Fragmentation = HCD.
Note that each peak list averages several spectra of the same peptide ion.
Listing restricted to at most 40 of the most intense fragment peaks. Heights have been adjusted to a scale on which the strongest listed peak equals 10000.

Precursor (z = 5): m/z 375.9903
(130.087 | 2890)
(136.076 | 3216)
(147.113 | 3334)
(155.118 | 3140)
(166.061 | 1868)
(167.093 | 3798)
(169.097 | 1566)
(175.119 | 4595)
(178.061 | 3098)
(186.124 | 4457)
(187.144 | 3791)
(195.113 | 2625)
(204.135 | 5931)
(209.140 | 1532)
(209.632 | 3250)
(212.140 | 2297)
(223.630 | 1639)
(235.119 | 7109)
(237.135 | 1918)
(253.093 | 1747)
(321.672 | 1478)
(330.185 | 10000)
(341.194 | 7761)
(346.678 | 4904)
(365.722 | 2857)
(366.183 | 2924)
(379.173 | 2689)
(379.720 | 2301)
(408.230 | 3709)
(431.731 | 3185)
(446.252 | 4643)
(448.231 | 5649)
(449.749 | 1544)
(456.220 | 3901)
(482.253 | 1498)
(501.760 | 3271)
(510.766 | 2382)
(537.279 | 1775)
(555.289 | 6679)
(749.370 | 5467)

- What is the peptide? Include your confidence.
  TKPH(+79.97)VNVGTIGHVDHGK
Conf.: 99%

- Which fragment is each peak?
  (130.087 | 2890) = y1-NH3
(136.076 | 3216) = ?
(147.113 | 3334) = y1
(155.118 | 3140) = ?
(166.061 | 1868) = ?
(167.093 | 3798) = ?
(169.097 | 1566) = ?
(175.119 | 4595) = ?
(178.061 | 3098) = ?
(186.124 | 4457) = y2-H2O
(187.144 | 3791) = ?
(195.113 | 2625) = ?
(204.135 | 5931) = y2
(209.140 | 1532) = int. HV-CO
(209.632 | 3250) = ?
(212.140 | 2297) = b2-H2O
(223.630 | 1639) = ?
(235.119 | 7109) = ?
(237.135 | 1918) = int. HV
(253.093 | 1747) = int. DH
(321.672 | 1478) = ?
(330.185 | 10000) = ?
(341.194 | 7761) = y3
(346.678 | 4904) = y6++
(365.722 | 2857) = ?
(366.183 | 2924) = y7-H2O++
(379.173 | 2689) = b6++
(379.720 | 2301) = ?
(408.230 | 3709) = ?
(431.731 | 3185) = y8++
(446.252 | 4643) = ?
(448.231 | 5649) = ?
(449.749 | 1544) = ?
(456.220 | 3901) = y4
(482.253 | 1498) = y9++
(501.760 | 3271) = y10-H2O++
(510.766 | 2382) = y10++
(537.279 | 1775) = y5-H2O
(555.289 | 6679) = y5
(749.370 | 5467) = y7

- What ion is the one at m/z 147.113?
  Assignment for m/z 147.113: y1, i.e. the last residue (K), charge 1+.

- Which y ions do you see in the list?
  y1, y2, y3, y4, y5, y6, y7, y8, y9 and y10.

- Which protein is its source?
  Elongation factor Tu 2 (tufB, P0CE48), residues 9 to 25; the same sequence is also encoded elsewhere (other genes: 1).

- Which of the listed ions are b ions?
  b6.